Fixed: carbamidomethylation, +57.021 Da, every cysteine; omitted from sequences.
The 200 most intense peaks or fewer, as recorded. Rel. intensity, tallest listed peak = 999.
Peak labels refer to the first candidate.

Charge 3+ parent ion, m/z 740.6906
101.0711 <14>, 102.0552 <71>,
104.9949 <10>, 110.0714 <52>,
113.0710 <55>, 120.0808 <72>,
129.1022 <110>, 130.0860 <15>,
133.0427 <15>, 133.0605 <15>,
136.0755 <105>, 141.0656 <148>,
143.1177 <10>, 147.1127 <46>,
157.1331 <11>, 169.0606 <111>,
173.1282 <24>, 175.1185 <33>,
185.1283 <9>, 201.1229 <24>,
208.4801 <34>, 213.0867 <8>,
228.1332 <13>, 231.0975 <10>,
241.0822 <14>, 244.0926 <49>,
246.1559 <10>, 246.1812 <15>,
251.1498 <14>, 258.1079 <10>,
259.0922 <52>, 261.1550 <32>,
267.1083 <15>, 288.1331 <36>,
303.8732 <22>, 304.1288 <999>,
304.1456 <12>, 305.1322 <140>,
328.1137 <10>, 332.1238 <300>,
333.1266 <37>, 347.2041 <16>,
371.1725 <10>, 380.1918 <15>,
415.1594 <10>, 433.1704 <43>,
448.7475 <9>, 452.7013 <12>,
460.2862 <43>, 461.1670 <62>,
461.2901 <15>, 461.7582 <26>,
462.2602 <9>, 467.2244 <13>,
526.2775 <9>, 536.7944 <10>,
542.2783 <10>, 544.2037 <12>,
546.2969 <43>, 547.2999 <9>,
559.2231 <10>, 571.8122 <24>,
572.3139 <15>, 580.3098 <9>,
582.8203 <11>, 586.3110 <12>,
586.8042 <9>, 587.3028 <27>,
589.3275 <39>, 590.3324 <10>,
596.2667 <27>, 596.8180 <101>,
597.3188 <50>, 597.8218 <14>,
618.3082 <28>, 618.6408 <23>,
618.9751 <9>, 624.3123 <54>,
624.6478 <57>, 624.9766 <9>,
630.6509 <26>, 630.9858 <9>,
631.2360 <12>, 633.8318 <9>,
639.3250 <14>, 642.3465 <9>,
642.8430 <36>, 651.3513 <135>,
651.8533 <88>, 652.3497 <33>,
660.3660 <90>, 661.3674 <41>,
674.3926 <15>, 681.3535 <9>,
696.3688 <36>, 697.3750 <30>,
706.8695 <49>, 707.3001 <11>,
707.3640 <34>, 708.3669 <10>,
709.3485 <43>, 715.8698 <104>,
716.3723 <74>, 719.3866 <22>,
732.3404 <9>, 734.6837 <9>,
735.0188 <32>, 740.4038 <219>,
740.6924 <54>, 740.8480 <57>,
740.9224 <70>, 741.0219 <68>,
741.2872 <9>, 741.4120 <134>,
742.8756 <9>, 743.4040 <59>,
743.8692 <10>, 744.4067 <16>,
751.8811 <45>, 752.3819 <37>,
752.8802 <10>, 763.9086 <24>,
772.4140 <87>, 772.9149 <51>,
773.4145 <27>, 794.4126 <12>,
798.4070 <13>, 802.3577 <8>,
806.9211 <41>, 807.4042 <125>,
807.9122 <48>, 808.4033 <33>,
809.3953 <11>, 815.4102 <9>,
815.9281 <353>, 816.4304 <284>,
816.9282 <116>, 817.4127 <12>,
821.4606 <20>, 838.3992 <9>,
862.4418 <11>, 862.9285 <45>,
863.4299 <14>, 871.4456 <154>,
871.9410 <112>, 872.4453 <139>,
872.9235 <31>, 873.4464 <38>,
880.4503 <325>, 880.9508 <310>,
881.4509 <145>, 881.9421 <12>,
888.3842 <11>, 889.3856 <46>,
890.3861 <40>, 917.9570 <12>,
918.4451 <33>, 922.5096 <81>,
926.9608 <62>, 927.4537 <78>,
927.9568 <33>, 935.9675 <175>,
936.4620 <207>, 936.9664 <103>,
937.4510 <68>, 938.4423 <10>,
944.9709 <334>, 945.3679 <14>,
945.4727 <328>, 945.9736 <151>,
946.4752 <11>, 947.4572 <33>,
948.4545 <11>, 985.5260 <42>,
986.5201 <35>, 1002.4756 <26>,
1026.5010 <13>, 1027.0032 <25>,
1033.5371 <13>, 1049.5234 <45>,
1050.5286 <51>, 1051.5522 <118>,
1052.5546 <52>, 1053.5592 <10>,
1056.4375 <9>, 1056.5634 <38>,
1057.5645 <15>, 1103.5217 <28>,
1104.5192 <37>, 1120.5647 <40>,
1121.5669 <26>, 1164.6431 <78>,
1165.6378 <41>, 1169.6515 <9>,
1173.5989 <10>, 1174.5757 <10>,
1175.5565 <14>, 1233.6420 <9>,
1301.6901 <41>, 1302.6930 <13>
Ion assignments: 147.1127 = y1, 261.1550 = y2, 546.2969 = y4, 674.3926 = y5, 821.4606 = y6, 922.5096 = y7, 461.7582 = y7^2, 1051.5522 = y8, 526.2775 = y8^2, 1164.6431 = y9, 582.8203 = y9^2, 1301.6901 = y10, 651.3513 = y10^2, 715.8698 = y11^2, 772.4140 = y12^2, 815.9281 = y13^2, 880.4503 = y14^2, 944.9709 = y15^2, 1026.5010 = y16^2, 169.0606 = b2, 332.1238 = b3, 461.1670 = b4, 129.1022 = y1-H2O, 130.0860 = y1-NH3, 1033.5371 = y8-H2O, 642.3465 = y10-H2O^2, 642.8430 = y10-NH3^2, 706.8695 = y11-H2O^2, 806.9211 = y13-H2O^2, 871.4456 = y14-H2O^2, 935.9675 = y15-H2O^2, 141.0656 = a2, 304.1288 = a3, 433.1704 = a4, 734.6837 = parent-H2O^3, 735.0188 = parent-NH3^3, 740.6924 = parent^3, 173.1282 = internal SL-CO, 201.1229 = internal SL, 213.0867 = internal ET-H2O, 231.0975 = internal ET, 241.0822 = internal EE-H2O, 244.0926 = internal EN, 251.1498 = internal HL, 259.0922 = internal EE, 267.1083 = internal EH, 380.1918 = internal LEH, 467.2244 = internal SLEH, 102.0552 = imm. E, 110.0714 = imm. H, 120.0808 = imm. F, 136.0755 = imm. Y, 305.1322 = a3 iso1, 333.1266 = b3 iso1, 462.2602 = y7^2 iso1, 547.2999 = y4 iso1, 651.8533 = y10^2 iso1, 652.3497 = y10^2 iso2, 716.3723 = y11^2 iso1, 741.0219 = parent^3 iso1, 772.9149 = y12^2 iso1, 773.4145 = y12^2 iso2, 816.4304 = y13^2 iso1, 816.9282 = y13^2 iso2, 871.9410 = y14-H2O^2 iso1, 872.4453 = y14-H2O^2 iso2, 880.9508 = y14^2 iso1, 881.4509 = y14^2 iso2, 936.4620 = y15-H2O^2 iso1, 936.9664 = y15-H2O^2 iso2, 945.4727 = y15^2 iso1, 945.9736 = y15^2 iso2, 946.4752 = y15^2 iso3, 1027.0032 = y16^2 iso1, 1052.5546 = y8 iso1, 1053.5592 = y8 iso2, 1165.6378 = y9 iso1, 1302.6930 = y10 iso1
Proposed sequence: N[Ammonia-loss]AYEESLEHLETFKRENK
Chance of being right: 75%
Also possible: other (25%)

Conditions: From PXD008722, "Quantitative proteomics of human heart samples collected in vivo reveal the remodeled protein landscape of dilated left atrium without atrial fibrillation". Organism of origin: Homo sapiens. Sample conditions: material: right atrium biopsy; clinical group: mitral valve regurgitation; fraction: 10. Protein cleavage by trypsin. Mass spectrometer: Q Exactive. Fragmentation method: HCD.